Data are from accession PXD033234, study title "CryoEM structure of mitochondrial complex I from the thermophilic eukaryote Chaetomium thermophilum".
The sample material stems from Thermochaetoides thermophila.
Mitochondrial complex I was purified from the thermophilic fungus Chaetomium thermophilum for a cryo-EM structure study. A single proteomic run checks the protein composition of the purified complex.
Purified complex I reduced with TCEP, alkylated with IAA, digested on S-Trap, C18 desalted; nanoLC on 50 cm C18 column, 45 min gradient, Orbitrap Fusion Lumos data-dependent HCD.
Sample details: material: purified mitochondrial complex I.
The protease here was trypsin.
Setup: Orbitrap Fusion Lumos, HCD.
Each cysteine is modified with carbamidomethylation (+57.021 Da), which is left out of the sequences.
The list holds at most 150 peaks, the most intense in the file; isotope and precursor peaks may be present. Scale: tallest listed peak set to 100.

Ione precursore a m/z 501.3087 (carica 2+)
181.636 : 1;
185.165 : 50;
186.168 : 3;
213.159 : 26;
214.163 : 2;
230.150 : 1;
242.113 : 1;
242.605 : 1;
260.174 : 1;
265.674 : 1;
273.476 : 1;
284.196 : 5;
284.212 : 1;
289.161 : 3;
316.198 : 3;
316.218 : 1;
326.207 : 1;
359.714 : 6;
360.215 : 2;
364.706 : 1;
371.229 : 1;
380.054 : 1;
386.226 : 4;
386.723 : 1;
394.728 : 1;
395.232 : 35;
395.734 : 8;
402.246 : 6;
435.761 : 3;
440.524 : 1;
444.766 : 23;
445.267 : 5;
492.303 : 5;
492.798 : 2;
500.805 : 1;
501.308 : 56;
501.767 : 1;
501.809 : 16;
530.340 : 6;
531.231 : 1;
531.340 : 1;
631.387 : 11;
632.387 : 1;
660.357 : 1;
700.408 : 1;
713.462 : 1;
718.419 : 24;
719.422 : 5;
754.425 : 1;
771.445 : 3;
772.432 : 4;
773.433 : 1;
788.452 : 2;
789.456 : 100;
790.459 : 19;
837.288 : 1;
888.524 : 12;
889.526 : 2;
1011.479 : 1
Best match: IVASTKLNR
Posterior probability: 0.99
Chemical formula: C43H80N14O13 | Precursor mass error: -0.1 ppm | Cleavages seen: 7 of 8 | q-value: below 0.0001 | Protein: ATP synthase subunit gamma (CTHT_0057740, G0SCM3) | Protein positions: 52-60 | Neutral mass: 1000.603 Da | Order taken from the database: N8-R9
What each peak is: a2 at 185.165, a2+i at 186.168, b2 at 213.159, b2+i at 214.163, TK internal at 230.150, y4²⁺ at 265.674, b3 at 284.196, y2 at 289.161, y5²⁺ at 316.198, y6²⁺ at 359.714, y6²⁺+i at 360.215, b4 at 371.229, y7-H2O²⁺ at 386.226, y7-NH3²⁺ at 386.723, y7²⁺ at 395.232, y7²⁺+i at 395.734, y3 at 402.246, y8-H2O²⁺ at 435.761, y8²⁺ at 444.766, y8²⁺+i at 445.267, prec-H2O²⁺ at 492.303, prec-NH3²⁺ at 492.798, prec²⁺ at 501.308, prec²⁺+i at 501.809, y4 at 530.340, y4+i at 531.340, y5 at 631.387, y5+i at 632.387, y6-H2O at 700.408, y6 at 718.419, y6+i at 719.422, y7-H2O at 771.445, y7-NH3 at 772.432, y7-NH3+i at 773.433, y7 at 789.456, y7+i at 790.459, y8 at 888.524, y8+i at 889.526